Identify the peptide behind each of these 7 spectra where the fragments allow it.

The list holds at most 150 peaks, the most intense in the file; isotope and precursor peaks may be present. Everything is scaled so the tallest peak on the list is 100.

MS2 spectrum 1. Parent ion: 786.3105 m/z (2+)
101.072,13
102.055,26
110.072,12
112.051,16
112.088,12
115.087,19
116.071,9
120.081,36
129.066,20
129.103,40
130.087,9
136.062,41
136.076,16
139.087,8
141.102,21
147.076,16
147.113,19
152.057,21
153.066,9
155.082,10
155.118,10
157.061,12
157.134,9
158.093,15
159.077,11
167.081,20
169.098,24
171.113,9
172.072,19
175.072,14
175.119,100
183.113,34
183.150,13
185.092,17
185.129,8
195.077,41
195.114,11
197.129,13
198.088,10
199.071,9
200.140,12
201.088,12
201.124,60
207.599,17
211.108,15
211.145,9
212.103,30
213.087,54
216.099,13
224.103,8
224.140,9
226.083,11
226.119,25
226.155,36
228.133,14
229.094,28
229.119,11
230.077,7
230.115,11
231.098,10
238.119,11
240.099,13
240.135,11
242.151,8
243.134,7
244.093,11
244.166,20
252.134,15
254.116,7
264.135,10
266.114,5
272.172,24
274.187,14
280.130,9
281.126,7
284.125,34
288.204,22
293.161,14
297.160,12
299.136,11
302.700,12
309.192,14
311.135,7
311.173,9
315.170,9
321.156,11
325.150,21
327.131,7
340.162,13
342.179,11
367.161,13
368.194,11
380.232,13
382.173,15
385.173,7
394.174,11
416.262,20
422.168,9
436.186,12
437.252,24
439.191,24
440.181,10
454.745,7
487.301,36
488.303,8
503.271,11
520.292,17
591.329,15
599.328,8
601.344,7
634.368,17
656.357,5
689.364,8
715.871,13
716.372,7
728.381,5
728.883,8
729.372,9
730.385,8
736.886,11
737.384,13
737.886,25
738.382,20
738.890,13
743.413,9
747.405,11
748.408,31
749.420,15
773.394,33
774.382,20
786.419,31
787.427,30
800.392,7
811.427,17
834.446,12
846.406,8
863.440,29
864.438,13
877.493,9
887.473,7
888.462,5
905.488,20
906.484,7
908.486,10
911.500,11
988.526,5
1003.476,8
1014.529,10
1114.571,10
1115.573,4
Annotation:
y1 +R 175.119
y2 +I 288.204
y3 +Q 416.262
y4 +A 487.301
y5 +F 634.368
y6 +N 748.408
y7 +D 863.440
b2 +SS 175.072
y1-NH3 158.093
y7-NH3 846.406
b2-H2O 157.061
b3-H3PO4 244.093
a2 147.076
imm Q 101.072
imm R-NH3 112.088
imm F 120.081
y4 isotope 488.303
y7 isotope 864.438
Suggested sequence: SSS[+79.9663]SS[+79.9663]LDNFAQIR (prob. 35%); or SSSS[+79.9663]S[+79.9663]LDNFAQIR (prob. 35%); or SSS[+79.9663]S[+79.9663]SLDNFAQIR (prob. 15%); or SS[+79.9663]SSS[+79.9663]LDNFAQIR (prob. 5%)

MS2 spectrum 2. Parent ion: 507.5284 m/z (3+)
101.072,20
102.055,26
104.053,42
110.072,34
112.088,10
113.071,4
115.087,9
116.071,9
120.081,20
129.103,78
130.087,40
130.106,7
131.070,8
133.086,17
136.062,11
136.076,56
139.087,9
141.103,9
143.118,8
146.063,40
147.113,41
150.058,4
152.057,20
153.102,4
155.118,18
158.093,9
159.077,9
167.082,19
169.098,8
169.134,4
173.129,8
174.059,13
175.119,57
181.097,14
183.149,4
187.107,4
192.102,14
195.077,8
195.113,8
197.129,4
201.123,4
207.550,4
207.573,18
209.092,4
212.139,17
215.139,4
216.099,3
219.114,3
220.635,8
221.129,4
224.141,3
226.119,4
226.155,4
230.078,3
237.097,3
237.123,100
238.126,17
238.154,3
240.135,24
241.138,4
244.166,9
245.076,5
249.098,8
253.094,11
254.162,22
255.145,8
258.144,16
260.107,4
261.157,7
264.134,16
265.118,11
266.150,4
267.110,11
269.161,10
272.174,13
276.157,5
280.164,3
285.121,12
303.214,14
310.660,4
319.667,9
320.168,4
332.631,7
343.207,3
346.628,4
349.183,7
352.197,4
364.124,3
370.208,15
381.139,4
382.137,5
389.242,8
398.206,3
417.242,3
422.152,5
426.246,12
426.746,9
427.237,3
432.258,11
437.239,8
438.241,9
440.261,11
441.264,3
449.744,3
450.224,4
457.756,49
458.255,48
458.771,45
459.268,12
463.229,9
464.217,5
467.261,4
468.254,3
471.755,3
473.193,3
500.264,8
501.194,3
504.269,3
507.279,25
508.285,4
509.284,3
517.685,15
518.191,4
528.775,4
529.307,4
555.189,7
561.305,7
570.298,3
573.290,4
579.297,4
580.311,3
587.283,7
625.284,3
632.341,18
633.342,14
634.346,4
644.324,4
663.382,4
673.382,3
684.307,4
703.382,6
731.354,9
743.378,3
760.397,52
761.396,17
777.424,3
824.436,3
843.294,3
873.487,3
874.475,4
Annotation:
y1 +K 147.113
y2 +E 276.157
y3 +I 389.242
y4 +D 504.269
b1 +[+42.0106]-M 174.059
b4 +EHD 555.189
b5^2 +H 346.628
y1-H2O 129.103
y1-NH3 130.087
y2-H2O 258.144
y5-H2O 573.290
y6-H2O 644.324
y7-H3PO4 731.354
y11-H3PO4^2 625.284
b3-H2O 422.152
b6-H3PO4^2 381.139
b9-H3PO4^2 517.685
a1 146.063
imm E 102.055
imm M 104.053
imm H 110.072
y1-H2O isotope 130.106
b9-H3PO4^2 isotope 518.191
Suggested sequence: [+42.0106]-MEHDHS[+79.9663]ASDIEK (prob. 75%); or [+42.0106]-MEHDHSAS[+79.9663]DIEK (prob. 25%)

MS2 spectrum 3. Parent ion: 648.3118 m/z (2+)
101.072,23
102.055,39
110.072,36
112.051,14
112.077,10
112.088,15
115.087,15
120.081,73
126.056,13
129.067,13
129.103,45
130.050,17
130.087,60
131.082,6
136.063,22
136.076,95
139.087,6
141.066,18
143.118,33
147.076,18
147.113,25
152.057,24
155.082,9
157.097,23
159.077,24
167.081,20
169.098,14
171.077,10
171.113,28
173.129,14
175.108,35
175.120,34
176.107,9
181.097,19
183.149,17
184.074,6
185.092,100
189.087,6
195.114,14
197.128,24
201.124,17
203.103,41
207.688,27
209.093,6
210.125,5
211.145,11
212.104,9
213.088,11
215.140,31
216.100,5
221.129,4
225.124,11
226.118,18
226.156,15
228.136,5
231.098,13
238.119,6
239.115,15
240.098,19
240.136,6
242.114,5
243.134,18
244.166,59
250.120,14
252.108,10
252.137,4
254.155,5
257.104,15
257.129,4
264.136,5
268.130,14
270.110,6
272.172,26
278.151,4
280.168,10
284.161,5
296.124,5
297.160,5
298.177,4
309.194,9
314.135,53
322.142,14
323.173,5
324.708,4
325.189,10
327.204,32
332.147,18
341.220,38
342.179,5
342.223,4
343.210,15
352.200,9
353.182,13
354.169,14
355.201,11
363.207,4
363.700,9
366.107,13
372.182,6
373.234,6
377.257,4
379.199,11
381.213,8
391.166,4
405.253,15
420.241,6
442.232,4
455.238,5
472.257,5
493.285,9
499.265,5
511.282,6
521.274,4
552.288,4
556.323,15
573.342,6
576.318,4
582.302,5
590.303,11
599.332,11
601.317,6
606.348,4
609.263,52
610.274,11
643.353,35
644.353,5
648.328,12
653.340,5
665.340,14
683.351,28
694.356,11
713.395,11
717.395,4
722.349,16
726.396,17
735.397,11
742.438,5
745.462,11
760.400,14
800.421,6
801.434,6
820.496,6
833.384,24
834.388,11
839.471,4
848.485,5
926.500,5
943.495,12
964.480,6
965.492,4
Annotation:
y1 +K 147.113
y2 +P 244.166
y5 +PST[+79.9663] 609.263
y6 +L 722.349
y8 +IE 964.480
b2 +TT 203.103
b3 +E 332.147
y1-H2O 129.103
y1-NH3 130.087
y2-H2O 226.156
y3-H3PO4 327.204
y7-H2O 833.384
b2-H2O 185.092
b3-H2O 314.135
a2 175.108
int(LPS-H2O) 280.168
int(LPS) 298.177
int(PST[+79.9663]) 366.107
imm E 102.055
y7-H2O isotope 834.388
y8 isotope 965.492
Suggested sequence: TTEIELPST[+79.9663]PK (prob. 90%); or TTEIELPS[+79.9663]TPK (prob. 5%)
Cleavages seen: 6 of 10; Order not shown by the fragments: I4-E5, P7-T9

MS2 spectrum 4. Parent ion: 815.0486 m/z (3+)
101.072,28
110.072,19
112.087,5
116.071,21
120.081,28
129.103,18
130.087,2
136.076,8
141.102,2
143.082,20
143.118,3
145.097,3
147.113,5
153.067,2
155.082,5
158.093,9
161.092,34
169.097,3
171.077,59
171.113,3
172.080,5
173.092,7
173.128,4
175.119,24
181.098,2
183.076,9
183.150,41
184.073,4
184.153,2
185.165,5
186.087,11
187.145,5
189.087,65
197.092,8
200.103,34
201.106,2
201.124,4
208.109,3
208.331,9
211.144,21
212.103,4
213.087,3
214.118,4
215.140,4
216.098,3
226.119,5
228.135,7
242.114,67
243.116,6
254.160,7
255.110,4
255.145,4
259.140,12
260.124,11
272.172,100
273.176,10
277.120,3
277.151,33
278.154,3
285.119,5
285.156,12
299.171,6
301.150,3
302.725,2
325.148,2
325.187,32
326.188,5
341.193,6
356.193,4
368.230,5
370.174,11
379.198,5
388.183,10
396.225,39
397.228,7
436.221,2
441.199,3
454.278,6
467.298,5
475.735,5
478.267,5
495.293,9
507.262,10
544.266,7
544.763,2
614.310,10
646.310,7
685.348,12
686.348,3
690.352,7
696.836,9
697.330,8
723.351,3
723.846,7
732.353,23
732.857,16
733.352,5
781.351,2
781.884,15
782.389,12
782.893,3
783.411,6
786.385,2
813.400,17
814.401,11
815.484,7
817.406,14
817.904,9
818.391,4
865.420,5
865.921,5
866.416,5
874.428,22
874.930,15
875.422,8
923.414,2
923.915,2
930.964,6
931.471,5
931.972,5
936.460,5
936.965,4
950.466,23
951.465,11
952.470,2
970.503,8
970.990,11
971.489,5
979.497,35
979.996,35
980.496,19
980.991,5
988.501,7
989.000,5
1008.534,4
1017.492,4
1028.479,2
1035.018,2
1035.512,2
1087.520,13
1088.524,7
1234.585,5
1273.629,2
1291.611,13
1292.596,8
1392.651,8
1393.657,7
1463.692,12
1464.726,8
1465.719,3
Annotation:
y1 +R 175.119
y2 +P 272.172
y16^2 923.414
y18^2 +PI 1028.479
b2 +ST 189.087
b3 +A 260.124
b4 +Q 388.183
y1-NH3 158.093
y2-H2O 254.160
y2-NH3 255.145
y3-H3PO4 341.193
y4-H3PO4 454.278
y5-H3PO4 614.310
y6-H3PO4 685.348
y7-H3PO4 813.400
y8-H3PO4 950.466
y8-H3PO4^2 475.735
y9-H3PO4 1087.520
y9-H3PO4^2 544.266
y10-H3PO4 1234.585
y11-H3PO4 1291.611
y11-H3PO4^2 646.310
y12-H3PO4 1392.651
y12-H3PO4^2 696.836
y13-H3PO4 1463.692
y13-H3PO4^2 732.353
y14-H3PO4^2 781.884
y15-H3PO4^2 817.406
y16-H3PO4^2 874.428
y17-H3PO4^2 930.964
y18-H3PO4^2 979.497
b2-H2O 171.077
b3-H2O 242.114
b4-H2O 370.174
a2 161.092
int(AV-CO) 143.118
int(TA-CO) 145.097
int(TA-H2O) 155.082
int(AV) 171.113
int(TA) 173.092
int(PI-CO) 183.150
int(NA) 186.087
int(AQ) 200.103
int(PI) 211.144
int(QP) 226.119
int(IN) 228.135
int(NAV) 285.156
int(INA) 299.171
int(TAQ) 301.150
int(PIN) 325.187
int(NAVA) 356.193
int(PINA) 396.225
int(PINAV) 495.293
imm Q 101.072
imm H 110.072
imm R-NH3 112.087
imm F 120.081
b2-H2O isotope 172.080
int(PI-CO) isotope 184.153
int(AQ) isotope 201.106
b3-H2O isotope 243.116
y2 isotope 273.176
int(PIN) isotope 326.188
int(PINA) isotope 397.228
y9-H3PO4^2 isotope 544.763
y6-H3PO4 isotope 686.348
y13-H3PO4^2 isotope 732.857
y13-H3PO4^2 2nd isotope 733.352
y14-H3PO4^2 isotope 782.389
y14-H3PO4^2 2nd isotope 782.893
y7-H3PO4 isotope 814.401
y15-H3PO4^2 isotope 817.904
y16-H3PO4^2 isotope 874.930
y16^2 isotope 923.915
y17-H3PO4^2 isotope 931.471
y17-H3PO4^2 2nd isotope 931.972
y8-H3PO4 isotope 951.465
y8-H3PO4 2nd isotope 952.470
y18-H3PO4^2 isotope 979.996
y18-H3PO4^2 2nd isotope 980.496
y18-H3PO4^2 3rd isotope 980.991
y9-H3PO4 isotope 1088.524
y12-H3PO4 isotope 1393.657
Suggested sequence: STAQPINAVATGFHHQAC[+57.0215]LS[+79.9663]PR (prob. 99%)
Cleavages seen: 6 of 21; Order not shown by the fragments: S1-T2, P5-I6, N7-S20

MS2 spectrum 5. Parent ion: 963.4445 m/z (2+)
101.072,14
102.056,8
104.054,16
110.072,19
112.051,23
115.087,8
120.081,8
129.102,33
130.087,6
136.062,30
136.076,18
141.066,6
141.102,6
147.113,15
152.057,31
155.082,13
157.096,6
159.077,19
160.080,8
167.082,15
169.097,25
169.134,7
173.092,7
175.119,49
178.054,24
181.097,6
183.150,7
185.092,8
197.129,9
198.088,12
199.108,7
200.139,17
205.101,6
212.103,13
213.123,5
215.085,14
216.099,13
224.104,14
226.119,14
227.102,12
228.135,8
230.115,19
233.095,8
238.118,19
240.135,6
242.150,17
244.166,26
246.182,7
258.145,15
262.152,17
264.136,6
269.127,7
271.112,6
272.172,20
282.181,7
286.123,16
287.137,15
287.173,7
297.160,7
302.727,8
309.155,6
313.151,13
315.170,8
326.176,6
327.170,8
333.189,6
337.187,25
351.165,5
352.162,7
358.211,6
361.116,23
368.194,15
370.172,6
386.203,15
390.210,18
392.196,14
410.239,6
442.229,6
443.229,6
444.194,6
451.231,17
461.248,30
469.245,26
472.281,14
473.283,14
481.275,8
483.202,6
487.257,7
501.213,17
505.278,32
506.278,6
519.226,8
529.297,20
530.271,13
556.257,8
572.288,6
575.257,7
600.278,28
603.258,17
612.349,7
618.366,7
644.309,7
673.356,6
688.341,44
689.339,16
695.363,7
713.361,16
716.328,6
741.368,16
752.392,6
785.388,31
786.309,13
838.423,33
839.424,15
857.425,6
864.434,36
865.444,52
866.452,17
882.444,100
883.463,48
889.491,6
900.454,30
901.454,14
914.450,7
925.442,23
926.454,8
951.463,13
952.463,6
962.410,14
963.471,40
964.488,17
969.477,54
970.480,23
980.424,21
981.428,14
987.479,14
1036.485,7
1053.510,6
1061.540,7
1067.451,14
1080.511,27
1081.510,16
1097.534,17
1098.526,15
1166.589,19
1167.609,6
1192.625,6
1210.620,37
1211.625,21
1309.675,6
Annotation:
y1 +R 175.119
y2 +S 262.152
y3 +A 333.189
y4 +G 390.210
y5 +A 461.248
y8 +GTS[+79.9663] 786.309
y10 +PP 980.424
y11 +S 1067.451
b2 +MT 233.095
b6 519.226
y5-H2O 443.229
y6-H3PO4 530.271
y8-H3PO4 688.341
y9-H3PO4 785.388
y10-H3PO4 882.444
y11-H3PO4 969.477
y12-H3PO4 1097.534
y13-H3PO4 1210.620
y14-H3PO4 1309.675
b2-H2O 215.085
b3-H2O 286.123
b5-H2O 444.194
b6-H2O 501.213
b7-H2O 600.278
b8-H2O 713.361
a2 205.101
precursor-H3PO4^2 914.450
int(GTG-H2O) 198.088
int(TAG-H2O) 212.103
int(GTG) 216.099
int(TAG) 230.115
int(TGV-H2O) 240.135
int(TGV) 258.145
int(AGTG) 287.137
int(QSP) 313.151
imm Q 101.072
imm M 104.054
y8-H3PO4 isotope 689.339
y11-H3PO4 isotope 970.480
y10 isotope 981.428
y13-H3PO4 isotope 1211.625
Suggested sequence: MTAGTGVLQSPPGTS[+79.9663]AGASR (prob. 95%)
Cleavages seen: 10 of 19; Order not shown by the fragments: M1-T2, A3-G6, V7-Q9, G13-S15

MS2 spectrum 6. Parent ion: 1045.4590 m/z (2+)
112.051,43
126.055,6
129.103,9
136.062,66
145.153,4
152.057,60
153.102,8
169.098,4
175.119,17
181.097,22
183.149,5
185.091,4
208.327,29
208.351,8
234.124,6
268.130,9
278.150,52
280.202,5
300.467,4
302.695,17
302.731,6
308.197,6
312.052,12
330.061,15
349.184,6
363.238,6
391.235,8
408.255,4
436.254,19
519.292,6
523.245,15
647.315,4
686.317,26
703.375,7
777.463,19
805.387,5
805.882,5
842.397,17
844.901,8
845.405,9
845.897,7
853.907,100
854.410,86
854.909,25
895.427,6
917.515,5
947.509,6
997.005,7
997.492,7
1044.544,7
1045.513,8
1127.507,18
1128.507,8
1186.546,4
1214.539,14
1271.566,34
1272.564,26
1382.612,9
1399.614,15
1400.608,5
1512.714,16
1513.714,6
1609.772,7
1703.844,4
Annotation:
y1 +R 175.119
y3 +SS 349.184
y5 +SS 523.245
y6 +Y 686.317
y8 +GV 842.397
y12 1127.507
y13 +S 1214.539
y14 +G 1271.566
y15 +Q 1399.614
y16 +I 1512.714
y17 +P 1609.772
y17^2 805.387
y18^2 +P 853.907
y15-NH3 1382.612
y18-H2O^2 844.901
y19-H3PO4^2 895.427
b2-H2O 185.091
int(PPI) 308.197
int(PPIQ) 436.254
y17^2 isotope 805.882
y18-H2O^2 isotope 845.405
y18^2 isotope 854.410
y18^2 2nd isotope 854.909
y12 isotope 1128.507
y14 isotope 1272.564
y15 isotope 1400.608
y16 isotope 1513.714
Suggested sequence: TTT[+79.9663]PPIQGSGGGNGVYSSSSR (prob. 85%); or T[+79.9663]TTPPIQGSGGGNGVYSSSSR (prob. 5%)
Cleavages seen: 12 of 20; Order not shown by the fragments: T1-T3, G10-N13, G14-V15

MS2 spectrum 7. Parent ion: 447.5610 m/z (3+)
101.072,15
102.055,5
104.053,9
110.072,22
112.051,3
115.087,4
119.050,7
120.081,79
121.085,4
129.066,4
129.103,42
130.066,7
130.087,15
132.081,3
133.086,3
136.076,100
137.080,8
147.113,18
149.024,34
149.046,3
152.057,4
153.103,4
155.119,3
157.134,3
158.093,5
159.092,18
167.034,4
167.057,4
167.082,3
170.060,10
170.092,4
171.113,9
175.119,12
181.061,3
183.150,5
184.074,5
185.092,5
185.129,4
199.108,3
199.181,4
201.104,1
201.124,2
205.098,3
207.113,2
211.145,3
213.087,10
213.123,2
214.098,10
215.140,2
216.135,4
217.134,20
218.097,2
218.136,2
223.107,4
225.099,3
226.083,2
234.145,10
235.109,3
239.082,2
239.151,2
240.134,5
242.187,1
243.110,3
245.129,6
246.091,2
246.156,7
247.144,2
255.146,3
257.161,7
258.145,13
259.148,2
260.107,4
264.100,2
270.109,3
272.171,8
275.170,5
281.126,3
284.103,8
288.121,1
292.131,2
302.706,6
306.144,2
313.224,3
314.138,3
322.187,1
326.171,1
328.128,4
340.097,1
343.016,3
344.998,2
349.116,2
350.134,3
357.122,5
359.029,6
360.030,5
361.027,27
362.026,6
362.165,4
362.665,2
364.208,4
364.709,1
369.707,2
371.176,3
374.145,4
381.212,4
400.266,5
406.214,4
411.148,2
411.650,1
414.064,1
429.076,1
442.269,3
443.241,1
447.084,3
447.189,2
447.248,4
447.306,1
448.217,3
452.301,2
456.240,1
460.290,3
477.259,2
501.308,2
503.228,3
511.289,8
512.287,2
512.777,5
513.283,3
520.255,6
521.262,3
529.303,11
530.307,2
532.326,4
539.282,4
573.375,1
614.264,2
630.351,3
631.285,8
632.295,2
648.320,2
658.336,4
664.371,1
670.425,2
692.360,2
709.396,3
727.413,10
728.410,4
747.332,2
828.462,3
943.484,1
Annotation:
y1 +R 175.119
y2 +P 272.171
y3 +K 400.266
y4 +E 529.303
y5 +T 630.351
y6 +P 727.413
y6^2 364.208
y7 +T 828.462
y8 +D 943.484
b5 614.264
y1-NH3 158.093
y2-NH3 255.146
y4-H2O 511.289
y6-H2O 709.396
y7-NH3^2 406.214
b2-NH3 284.103
imm E 102.055
imm W 159.092
y6^2 isotope 364.709
y4 isotope 530.307
y6 isotope 728.410
Suggested sequence: WNPDTPTEKPR (prob. 90%); or KLAESYQNMQK at M+1 (prob. 5%)
Cleavages seen: 8 of 10; Order not shown by the fragments: W1-P3

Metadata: Sample organism: Neurospora crassa. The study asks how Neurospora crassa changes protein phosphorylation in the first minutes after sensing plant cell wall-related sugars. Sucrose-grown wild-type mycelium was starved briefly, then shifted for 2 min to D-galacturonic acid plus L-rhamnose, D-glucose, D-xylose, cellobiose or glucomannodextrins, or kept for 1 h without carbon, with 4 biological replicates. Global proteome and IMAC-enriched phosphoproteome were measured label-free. The enzyme used for digestion was trypsin. Acquired on Q Exactive.